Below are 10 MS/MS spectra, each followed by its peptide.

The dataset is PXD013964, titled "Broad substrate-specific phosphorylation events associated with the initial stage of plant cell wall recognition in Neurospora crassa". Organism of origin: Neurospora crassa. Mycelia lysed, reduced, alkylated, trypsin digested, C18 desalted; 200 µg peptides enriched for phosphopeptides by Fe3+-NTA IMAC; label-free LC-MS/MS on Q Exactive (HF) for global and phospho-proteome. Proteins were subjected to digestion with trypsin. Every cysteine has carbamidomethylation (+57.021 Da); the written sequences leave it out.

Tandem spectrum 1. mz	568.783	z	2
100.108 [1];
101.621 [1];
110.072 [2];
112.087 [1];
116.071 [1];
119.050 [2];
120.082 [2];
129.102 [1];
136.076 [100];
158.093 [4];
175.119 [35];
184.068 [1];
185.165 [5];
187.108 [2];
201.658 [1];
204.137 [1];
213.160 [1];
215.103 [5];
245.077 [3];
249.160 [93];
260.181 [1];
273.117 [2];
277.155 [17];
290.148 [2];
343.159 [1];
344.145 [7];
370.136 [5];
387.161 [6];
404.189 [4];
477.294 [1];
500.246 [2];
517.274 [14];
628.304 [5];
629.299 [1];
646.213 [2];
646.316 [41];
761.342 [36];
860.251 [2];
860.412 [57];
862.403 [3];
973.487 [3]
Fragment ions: 175.12 = y1+ | 290.15 = y2+ | 404.19 = y3+ | 517.27 = y4+ | 646.32 = y5+ | 761.34 = y6+ | 860.41 = y7+ | 973.49 = y8+ | 277.16 = b2+ | 158.09 = y1-NH3+ | 273.12 = y2-NH3+ | 387.16 = y3-NH3+ | 500.25 = y4-NH3+ | 628.30 = y5-H2O+ | 249.16 = a2+ | 185.17 = internal-IV-CO | 187.11 = internal-VD-CO | 213.16 = internal-IV | 215.10 = internal-VD | 245.08 = internal-DE | 343.16 = internal-LND | 344.15 = internal-VDE | 112.09 = R-NH3 immonium | 136.08 = Y immonium
Possible identities:
- YIVDELNDR 0.99
Matched intensity: 94% | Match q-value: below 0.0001 | From protein: C-8 sterol isomerase (erg-1, Q92254) | Neutral mass: 1135.551 Da | Stretches of unproven order: none

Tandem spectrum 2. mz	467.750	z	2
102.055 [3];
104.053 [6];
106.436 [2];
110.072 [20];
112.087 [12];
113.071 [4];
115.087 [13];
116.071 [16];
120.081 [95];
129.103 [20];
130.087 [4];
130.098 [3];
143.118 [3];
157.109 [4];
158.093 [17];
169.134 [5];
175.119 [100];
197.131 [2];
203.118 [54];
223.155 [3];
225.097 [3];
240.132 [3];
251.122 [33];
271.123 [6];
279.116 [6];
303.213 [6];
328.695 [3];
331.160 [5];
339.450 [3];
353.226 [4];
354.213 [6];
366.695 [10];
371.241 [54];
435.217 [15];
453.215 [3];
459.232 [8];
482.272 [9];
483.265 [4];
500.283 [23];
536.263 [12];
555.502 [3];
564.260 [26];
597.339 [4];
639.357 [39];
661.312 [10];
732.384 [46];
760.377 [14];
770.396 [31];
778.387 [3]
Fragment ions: 175.12 = y1+ | 371.24 = y3+ | 500.28 = y4+ | 328.70 = y5++ | 279.12 = b2+ | 435.22 = b3+ | 564.26 = b4+ | 661.31 = b5+ | 331.16 = b5++ | 760.38 = b6+ | 157.11 = y1-H2O+ | 158.09 = y1-NH3+ | 354.21 = y3-NH3+ | 482.27 = y4-H2O+ | 639.36 = y5-NH3+ | 770.40 = y6-NH3+ | 251.12 = a2+ | 536.26 = a4+ | 732.38 = a6+ | 459.23 = precursor-NH3++ | 102.06 = E immonium | 104.05 = M immonium | 112.09 = R-NH3 immonium | 120.08 = F immonium
Possible identities:
- FMREPVR 0.99
Matched intensity: 74% | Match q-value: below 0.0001 | From protein: ATP-dependent RNA helicase eIF4A (tif-1, Q7RV88) | Neutral mass: 933.485 Da | Stretches of unproven order: F1-M2

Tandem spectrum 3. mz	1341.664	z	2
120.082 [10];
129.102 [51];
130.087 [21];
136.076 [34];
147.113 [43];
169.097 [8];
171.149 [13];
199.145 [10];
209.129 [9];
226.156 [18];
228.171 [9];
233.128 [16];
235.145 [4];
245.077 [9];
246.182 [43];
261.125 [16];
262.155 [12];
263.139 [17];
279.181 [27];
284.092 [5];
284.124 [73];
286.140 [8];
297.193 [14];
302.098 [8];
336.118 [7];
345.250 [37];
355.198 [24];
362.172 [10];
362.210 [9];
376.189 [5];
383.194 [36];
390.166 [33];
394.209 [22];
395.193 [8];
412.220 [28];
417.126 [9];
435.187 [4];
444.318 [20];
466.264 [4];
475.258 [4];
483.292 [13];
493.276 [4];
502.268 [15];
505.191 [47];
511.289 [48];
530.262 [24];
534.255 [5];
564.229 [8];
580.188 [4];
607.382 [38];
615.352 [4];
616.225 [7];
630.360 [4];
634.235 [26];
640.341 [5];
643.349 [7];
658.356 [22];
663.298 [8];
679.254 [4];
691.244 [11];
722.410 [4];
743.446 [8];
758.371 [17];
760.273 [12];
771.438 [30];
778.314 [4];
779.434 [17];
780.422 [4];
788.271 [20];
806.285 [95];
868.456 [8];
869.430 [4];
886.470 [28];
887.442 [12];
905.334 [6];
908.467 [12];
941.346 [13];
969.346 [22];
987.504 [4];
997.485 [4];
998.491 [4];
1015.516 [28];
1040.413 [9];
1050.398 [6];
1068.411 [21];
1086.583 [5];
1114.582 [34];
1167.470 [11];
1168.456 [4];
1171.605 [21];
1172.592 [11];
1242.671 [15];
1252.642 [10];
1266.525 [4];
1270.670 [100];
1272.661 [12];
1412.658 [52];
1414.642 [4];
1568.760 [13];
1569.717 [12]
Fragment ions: 147.11 = y1+ | 246.18 = y2+ | 345.25 = y3+ | 444.32 = y4+ | 607.38 = y5+ | 722.41 = y6+ | 779.43 = y7+ | 908.47 = y8+ | 1412.66 = y12+ | 1568.76 = y14+ | 226.16 = b2+ | 297.19 = b3+ | 412.22 = b4+ | 511.29 = b5+ | 658.36 = b6+ | 771.44 = b7+ | 886.47 = b8+ | 1015.52 = b9+ | 1114.58 = b10+ | 1171.61 = b11+ | 1270.67 = b12+ | 129.10 = y1-H2O+ | 130.09 = y1-NH3+ | 228.17 = y2-H2O+ | 209.13 = b2-NH3+ | 279.18 = b3-H2O+ | 394.21 = b4-H2O+ | 395.19 = b4-NH3+ | 493.28 = b5-H2O+ | 640.34 = b6-H2O+ | 868.46 = b8-H2O+ | 998.49 = b9-NH3+ | 483.29 = a5+ | 630.36 = a6+ | 743.45 = a7+ | 1086.58 = a10+ | 1242.67 = a12+ | 169.10 = internal-PA | 171.15 = internal-VV-CO | 199.15 = internal-VV | 233.13 = internal-PY-CO | 235.15 = internal-YV-CO | 245.08 = internal-DE | 261.13 = internal-PY | 263.14 = internal-YV | 284.12 = internal-PAD | 286.14 = internal-ADV | 302.10 = internal-DEG | 336.12 = internal-GDY | 362.17 = internal-DVF | 362.21 = internal-YVV | 376.19 = internal-FLD | 383.19 = internal-PADV | 390.17 = internal-PYE | 417.13 = internal-DEGD | 435.19 = internal-GDYV | 475.26 = internal-DVFL | 505.19 = internal-PYED | 530.26 = internal-PADVF | 634.24 = internal-PYEDE | 643.35 = internal-PADVFL | 120.08 = F immonium | 136.08 = Y immonium
Possible identities:
- KPADVFLDEVGVPYEDEGDYVVVK 0.99
Matched intensity: 75% | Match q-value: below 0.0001 | From protein: Thiamine thiazole synthase (NCU06110, Q1K6I4) | Neutral mass: 2681.313 Da | Stretches of unproven order: K1-P2, P13-D16

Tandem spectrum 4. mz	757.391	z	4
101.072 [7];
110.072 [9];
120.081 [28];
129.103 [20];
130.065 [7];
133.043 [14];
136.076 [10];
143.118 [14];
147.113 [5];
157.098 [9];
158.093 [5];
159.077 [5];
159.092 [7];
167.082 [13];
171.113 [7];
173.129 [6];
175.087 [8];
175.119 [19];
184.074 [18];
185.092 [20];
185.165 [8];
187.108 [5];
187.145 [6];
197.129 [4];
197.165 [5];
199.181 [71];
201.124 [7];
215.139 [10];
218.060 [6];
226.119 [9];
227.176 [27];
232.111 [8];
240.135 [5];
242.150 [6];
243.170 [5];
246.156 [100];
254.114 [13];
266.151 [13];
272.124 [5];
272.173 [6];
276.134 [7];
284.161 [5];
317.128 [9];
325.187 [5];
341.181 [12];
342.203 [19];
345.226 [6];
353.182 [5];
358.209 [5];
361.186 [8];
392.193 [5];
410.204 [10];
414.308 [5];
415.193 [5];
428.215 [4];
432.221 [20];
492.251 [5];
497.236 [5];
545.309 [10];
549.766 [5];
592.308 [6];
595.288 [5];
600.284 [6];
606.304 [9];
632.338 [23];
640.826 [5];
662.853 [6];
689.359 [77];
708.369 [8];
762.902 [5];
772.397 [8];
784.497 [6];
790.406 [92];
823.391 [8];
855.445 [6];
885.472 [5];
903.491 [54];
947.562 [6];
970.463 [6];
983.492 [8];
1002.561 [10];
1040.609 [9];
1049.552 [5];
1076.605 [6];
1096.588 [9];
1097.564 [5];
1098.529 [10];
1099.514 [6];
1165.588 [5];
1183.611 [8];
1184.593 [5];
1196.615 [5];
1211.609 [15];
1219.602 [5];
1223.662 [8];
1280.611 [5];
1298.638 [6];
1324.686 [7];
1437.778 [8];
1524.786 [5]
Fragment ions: 175.12 = y1+ | 246.16 = y2+ | 361.19 = y3+ | 432.22 = y4+ | 545.31 = y5+ | 632.34 = y6+ | 689.36 = y7+ | 790.41 = y8+ | 903.49 = y9+ | 1002.56 = y10+ | 1219.60 = y12+ | 772.40 = y22+++ | 227.18 = b2+ | 342.20 = b3+ | 1049.55 = b10+ | 1324.69 = b12+ | 662.85 = b12++ | 1437.78 = b13+ | 762.90 = b14++ | 158.09 = y1-NH3+ | 415.19 = y4-NH3+ | 885.47 = y9-H2O+ | 199.18 = a2+ | 129.10 = internal-VG-CO | 157.10 = internal-VG | 159.08 = internal-TG | 167.08 = internal-PS-H2O | 173.13 = internal-IS-CO | 185.09 = internal-PS | 187.11 = internal-SV | 187.15 = internal-IT-CO | 197.13 = internal-IT-H2O | 201.12 = internal-IS | 215.14 = internal-IT | 218.06 = internal-GC | 242.15 = internal-QI | 254.11 = internal-PSS-H2O | 266.15 = internal-PSV-H2O | 272.12 = internal-PSS | 276.13 = internal-FQ | 284.16 = internal-PSV | 317.13 = internal-VGC | 341.18 = internal-PSVG | 595.29 = internal-PSSVSH | 600.28 = internal-PSVGCV | 101.07 = Q immonium | 110.07 = H immonium | 120.08 = F immonium | 133.04 = C(cam) immonium
Possible identities:
- LIDPSSVSHIFQISPSVGCVITGSIADAR 0.99
Matched intensity: 70% | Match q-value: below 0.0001 | From protein: Proteasome subunit alpha type 6 (pca-1, Q7S051) | Neutral mass: 3025.535 Da | Stretches of unproven order: P4-V7, S8-I10, F11-Q12, P15-V17, G18-C19

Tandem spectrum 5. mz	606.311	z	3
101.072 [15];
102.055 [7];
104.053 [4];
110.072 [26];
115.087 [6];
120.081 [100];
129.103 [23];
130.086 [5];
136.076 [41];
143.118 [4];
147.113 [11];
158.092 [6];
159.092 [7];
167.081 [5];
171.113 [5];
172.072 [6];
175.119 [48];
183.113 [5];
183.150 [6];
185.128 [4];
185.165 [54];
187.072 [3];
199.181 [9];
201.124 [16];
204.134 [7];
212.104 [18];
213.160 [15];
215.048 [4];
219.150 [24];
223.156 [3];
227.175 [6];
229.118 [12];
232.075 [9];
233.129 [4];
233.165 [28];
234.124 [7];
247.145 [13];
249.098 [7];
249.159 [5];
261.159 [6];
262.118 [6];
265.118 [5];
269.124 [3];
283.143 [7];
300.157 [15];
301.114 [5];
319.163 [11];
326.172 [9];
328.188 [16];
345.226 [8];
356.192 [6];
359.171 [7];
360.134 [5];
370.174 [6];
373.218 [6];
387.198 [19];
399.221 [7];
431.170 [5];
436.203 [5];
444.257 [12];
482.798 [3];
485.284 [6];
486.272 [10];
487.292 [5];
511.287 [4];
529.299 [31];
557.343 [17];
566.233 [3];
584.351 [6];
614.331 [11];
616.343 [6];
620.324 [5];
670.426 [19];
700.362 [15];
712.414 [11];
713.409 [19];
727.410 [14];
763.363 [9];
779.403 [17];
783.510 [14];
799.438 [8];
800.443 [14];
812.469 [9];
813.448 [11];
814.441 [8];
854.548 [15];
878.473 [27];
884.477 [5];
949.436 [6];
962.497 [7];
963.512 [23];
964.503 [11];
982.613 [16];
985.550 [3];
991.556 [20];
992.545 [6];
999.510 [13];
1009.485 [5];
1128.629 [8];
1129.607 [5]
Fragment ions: 175.12 = y1+ | 487.29 = y4+ | 616.34 = y5+ | 779.40 = y6+ | 878.47 = y7+ | 991.56 = y8+ | 1128.63 = y9+ | 261.16 = b2+ | 158.09 = y1-NH3+ | 300.16 = y5-NH3++ | 620.32 = y10-NH3++ | 233.17 = a2+ | 301.11 = internal-NGE | 101.07 = Q immonium | 102.06 = E immonium | 110.07 = H immonium | 120.08 = F immonium | 136.08 = Y immonium
Possible identities:
- LFNGEQHIVYEQALR 0.90
Matched intensity: 32% | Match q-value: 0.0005 | From protein: Bromodomain protein-3 (bdp-3, V5IPQ4) | Neutral mass: 1815.911 Da | Stretches of unproven order: L1-F2, N3-Q6, Q12-L14

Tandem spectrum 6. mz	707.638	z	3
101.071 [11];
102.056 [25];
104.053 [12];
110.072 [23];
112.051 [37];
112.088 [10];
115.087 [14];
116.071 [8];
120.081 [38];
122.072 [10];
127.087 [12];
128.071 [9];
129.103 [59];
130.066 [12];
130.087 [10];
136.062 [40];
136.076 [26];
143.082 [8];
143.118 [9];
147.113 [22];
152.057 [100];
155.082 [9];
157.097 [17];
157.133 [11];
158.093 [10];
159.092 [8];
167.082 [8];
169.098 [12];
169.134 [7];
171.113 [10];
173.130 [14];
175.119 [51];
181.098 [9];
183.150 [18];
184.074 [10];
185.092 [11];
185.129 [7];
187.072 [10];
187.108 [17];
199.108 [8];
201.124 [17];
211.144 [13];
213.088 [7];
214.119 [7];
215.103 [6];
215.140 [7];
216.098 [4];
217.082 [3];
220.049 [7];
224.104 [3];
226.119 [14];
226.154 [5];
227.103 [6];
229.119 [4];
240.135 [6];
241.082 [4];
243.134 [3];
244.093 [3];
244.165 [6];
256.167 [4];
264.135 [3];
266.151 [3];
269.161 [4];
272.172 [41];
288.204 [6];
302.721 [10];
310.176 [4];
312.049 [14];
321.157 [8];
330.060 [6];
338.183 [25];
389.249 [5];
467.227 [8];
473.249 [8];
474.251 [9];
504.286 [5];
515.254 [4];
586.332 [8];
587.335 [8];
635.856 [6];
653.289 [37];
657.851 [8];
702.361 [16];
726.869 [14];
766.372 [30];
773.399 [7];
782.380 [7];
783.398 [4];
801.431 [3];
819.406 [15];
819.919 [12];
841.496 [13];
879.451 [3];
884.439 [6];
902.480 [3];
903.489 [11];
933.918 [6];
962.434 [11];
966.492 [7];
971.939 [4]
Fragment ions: 175.12 = y1+ | 338.18 = y2+ | 467.23 = y3+ | 653.29 = y5+ | 766.37 = y6+ | 879.45 = y7+ | 966.49 = y8+ | 157.10 = b2+ | 214.12 = b3+ | 158.09 = y1-NH3+ | 321.16 = y2-NH3+ | 782.38 = y13-H3PO4++ | 933.92 = y16-H3PO4++ | 962.43 = y17-H3PO4++ | 129.10 = a2+ | 102.06 = E immonium | 104.05 = M immonium | 112.09 = R-NH3 immonium | 136.08 = Y immonium
Possible identities:
- VGGMDNRS(ph)EESILGEEYR 0.85
- VGGMDNRSEES(ph)ILGEEYR 0.10
The site of the modification is ambiguous.
Matched intensity: 28% | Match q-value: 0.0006 | From protein: Rhodopsin domain-containing protein (NCU06328, Q7SAA3) | Neutral mass: 2119.892 Da | Stretches of unproven order: V1-G2, M4-E10, G14-E15

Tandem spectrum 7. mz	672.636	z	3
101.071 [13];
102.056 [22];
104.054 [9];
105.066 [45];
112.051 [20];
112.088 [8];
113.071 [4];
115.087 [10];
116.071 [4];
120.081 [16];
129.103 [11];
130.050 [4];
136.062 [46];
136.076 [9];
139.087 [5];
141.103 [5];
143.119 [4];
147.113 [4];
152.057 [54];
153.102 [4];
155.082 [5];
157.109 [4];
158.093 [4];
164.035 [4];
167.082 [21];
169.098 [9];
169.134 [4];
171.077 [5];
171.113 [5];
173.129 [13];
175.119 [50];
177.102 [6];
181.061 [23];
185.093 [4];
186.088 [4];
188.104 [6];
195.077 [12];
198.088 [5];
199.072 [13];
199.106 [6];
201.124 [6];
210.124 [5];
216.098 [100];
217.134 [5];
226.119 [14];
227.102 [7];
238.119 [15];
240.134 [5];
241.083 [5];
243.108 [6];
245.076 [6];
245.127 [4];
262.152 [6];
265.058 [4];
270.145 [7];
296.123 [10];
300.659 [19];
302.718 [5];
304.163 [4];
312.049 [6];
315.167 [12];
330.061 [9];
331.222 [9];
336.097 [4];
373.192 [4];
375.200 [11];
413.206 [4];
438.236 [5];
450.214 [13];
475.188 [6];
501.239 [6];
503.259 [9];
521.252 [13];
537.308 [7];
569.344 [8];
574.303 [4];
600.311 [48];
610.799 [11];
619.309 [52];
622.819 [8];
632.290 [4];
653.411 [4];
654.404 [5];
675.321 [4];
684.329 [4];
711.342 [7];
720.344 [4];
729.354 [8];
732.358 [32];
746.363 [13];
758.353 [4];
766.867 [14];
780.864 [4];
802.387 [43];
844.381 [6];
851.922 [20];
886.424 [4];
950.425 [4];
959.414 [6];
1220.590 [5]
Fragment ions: 175.12 = y1+ | 331.22 = y2+ | 574.30 = y5+ | 619.31 = y10++ | 732.36 = y12++ | 216.10 = b2+ | 315.17 = b3+ | 157.11 = y1-H2O+ | 158.09 = y1-NH3+ | 720.34 = y6-NH3+ | 1220.59 = y10-NH3+ | 610.80 = y10-NH3++ | 675.32 = y11-NH3++ | 766.87 = y13-H3PO4++ | 802.39 = y14-H3PO4++ | 851.92 = y15-H3PO4++ | 198.09 = b2-H2O+ | 199.07 = b2-NH3+ | 188.10 = a2+ | 336.10 = internal-AS(ph)P | 101.07 = Q immonium | 102.06 = E immonium | 112.09 = R-NH3 immonium | 120.08 = F immonium | 136.08 = Y immonium
Possible identities:
- SQVAS(ph)PEPFQQYGGERR 0.99
Matched intensity: 39% | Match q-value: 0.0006 | From protein: Uncharacterized protein (NCU07685, Q7S9L7) | Neutral mass: 2014.886 Da | Stretches of unproven order: S1-Q2, A4-S5, P6-E7, P8-Y12, G13-E15

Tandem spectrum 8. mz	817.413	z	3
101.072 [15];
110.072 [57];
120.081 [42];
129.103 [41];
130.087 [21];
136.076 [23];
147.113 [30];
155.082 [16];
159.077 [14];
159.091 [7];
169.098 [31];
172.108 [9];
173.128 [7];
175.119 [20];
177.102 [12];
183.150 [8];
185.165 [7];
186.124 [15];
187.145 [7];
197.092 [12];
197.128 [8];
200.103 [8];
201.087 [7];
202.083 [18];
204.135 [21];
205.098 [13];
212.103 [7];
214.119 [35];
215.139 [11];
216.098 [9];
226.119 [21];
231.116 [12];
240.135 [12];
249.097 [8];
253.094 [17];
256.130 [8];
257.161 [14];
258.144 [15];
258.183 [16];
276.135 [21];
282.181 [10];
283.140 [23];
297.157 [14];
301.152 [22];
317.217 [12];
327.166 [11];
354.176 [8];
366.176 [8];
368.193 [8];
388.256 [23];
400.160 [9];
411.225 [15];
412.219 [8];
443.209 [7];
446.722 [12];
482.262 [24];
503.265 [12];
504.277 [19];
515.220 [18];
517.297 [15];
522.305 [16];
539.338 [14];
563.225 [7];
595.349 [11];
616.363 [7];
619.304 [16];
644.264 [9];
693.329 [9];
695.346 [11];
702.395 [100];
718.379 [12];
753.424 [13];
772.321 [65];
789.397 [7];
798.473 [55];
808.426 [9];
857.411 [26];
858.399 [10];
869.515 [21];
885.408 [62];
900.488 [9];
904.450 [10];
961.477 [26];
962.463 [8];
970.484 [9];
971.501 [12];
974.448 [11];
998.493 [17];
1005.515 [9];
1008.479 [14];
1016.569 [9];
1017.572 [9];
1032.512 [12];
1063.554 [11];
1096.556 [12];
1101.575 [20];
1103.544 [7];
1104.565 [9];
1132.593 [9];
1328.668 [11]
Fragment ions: 175.12 = y1+ | 504.28 = y4+ | 619.30 = y5+ | 718.38 = y6+ | 904.45 = y7+ | 961.48 = y8+ | 1032.51 = y9+ | 1103.54 = y10+ | 1328.67 = y13+ | 301.15 = y5-H2O++ | 1005.52 = b10-H2O+ | 503.27 = b10-H2O++ | 183.15 = a2+ | 110.07 = H immonium | 159.09 = W immonium
Possible identities:
- IPMSSVHAVTVPGAAAGWVDTVER 0.90
Matched intensity: 15% | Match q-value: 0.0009 | From protein: Acylase ACY 1 (NCU04130, Q1K7M2) | Neutral mass: 2449.217 Da | Stretches of unproven order: I1-V11, P12-A14, T21-E23

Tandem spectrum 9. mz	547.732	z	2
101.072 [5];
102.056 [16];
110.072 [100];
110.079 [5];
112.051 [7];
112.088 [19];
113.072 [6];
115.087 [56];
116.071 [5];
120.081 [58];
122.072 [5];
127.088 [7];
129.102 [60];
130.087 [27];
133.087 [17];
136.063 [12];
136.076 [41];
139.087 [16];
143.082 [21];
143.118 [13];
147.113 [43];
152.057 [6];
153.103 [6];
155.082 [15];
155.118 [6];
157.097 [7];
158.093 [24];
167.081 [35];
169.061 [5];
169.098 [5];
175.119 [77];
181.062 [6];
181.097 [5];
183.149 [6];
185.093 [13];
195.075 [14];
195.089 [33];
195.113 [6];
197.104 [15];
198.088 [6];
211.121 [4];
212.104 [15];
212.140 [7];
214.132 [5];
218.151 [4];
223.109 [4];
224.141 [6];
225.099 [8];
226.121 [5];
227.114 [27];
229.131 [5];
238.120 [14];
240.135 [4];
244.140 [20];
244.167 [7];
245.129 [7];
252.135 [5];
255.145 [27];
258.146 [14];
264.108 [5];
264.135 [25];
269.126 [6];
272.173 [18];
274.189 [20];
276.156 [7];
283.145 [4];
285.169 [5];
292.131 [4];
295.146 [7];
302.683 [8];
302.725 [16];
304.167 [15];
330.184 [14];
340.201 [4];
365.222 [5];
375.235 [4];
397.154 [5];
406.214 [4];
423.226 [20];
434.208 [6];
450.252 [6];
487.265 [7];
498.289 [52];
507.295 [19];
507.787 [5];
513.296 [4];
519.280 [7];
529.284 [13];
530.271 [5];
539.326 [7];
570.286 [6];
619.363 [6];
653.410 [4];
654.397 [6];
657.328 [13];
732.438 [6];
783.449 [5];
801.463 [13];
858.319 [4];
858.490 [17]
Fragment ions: 147.11 = y1+ | 276.16 = y2+ | 423.23 = y3+ | 570.29 = y4+ | 657.33 = y5+ | 143.08 = b2+ | 129.10 = y1-H2O+ | 130.09 = y1-NH3+ | 258.15 = y2-H2O+ | 212.10 = b3-H3PO4+ | 115.09 = a2+ | 101.07 = Q immonium | 102.06 = E immonium | 120.08 = F immonium
Possible identities:
- AAS(ph)QSFFEK 0.99
Matched intensity: 25% | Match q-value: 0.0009 | From protein: Coatomer subunit alpha (NCU10066, Q7S028) | Neutral mass: 1093.449 Da | Stretches of unproven order: S3-Q4

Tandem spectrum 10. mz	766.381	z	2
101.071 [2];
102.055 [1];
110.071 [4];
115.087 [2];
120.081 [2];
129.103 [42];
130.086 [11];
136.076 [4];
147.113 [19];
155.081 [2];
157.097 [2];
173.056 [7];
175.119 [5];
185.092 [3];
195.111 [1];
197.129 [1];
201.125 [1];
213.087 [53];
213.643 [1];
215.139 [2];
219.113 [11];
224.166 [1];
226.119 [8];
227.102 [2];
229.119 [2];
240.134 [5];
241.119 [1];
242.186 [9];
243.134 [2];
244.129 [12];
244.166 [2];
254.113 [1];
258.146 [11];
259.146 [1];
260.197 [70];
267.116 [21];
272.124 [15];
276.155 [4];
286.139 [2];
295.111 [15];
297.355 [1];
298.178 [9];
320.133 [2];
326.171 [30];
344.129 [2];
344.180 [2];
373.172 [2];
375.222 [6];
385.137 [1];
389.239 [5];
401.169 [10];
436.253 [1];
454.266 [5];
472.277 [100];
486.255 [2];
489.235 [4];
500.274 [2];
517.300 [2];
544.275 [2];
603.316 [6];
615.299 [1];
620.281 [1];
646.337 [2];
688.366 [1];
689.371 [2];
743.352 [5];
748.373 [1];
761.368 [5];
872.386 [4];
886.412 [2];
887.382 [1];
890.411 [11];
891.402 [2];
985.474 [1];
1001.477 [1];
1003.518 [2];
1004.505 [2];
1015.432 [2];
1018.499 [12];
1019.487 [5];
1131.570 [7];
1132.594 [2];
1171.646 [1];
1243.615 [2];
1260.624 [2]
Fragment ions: 147.11 = y1+ | 276.16 = y2+ | 389.24 = y3+ | 517.30 = y4+ | 646.34 = y5+ | 761.37 = y6+ | 890.41 = y7+ | 1018.50 = y8+ | 1131.57 = y9+ | 1260.62 = y10+ | 173.06 = b2+ | 272.12 = b3+ | 401.17 = b4+ | 886.41 = b8+ | 129.10 = y1-H2O+ | 130.09 = y1-NH3+ | 258.15 = y2-H2O+ | 500.27 = y4-NH3+ | 743.35 = y6-H2O+ | 872.39 = y7-H2O+ | 1001.48 = y8-NH3+ | 1243.62 = y10-NH3+ | 254.11 = b3-H2O+ | 620.28 = b11-NH3++ | 244.13 = a3+ | 373.17 = a4+ | 286.14 = internal-GVE | 486.26 = internal-LKED | 101.07 = Q immonium | 102.06 = E immonium
Possible identities:
- DGVELKEDEQLEK 0.99
Matched intensity: 32% | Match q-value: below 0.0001 | From protein: Proteasome subunit beta (pcb-7, Q7S0B8) | Neutral mass: 1530.747 Da | Stretches of unproven order: D1-G2